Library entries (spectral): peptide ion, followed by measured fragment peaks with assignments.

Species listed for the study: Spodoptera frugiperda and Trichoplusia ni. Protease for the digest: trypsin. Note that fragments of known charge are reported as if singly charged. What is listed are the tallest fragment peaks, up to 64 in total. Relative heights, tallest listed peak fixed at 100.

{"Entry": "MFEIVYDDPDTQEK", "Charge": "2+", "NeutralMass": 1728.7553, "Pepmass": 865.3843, "mzs": [120.08, 120.43, 174.11, 178.21, 215.14, 251.12, 276.16, 277.12, 279.12, 398.25, 408.16, 442.20, 505.26, 547.22, 700.34, 717.35, 822.45, 832.37, 848.43, 947.40, 948.38, 1110.46, 1209.53, 1226.47, 1426.63], "intensities": [9, 6, 7, 26, 13, 66, 7, 14, 55, 9, 86, 8, 17, 8, 9, 100, 14, 16, 36, 10, 11, 86, 41, 8, 9], "assignment": ["imm(F)", "", "", "", "", "a(2)", "y(2)", "FE internal", "b(2)", "", "b(3)", "PDTQ internal", "y(4)", "y(9)-NH3(2+)", "", "y(6)", "", "y(7)", "", "y(8)", "", "y(9)", "y(10)", "", ""]}
Assignment confidence: 0.99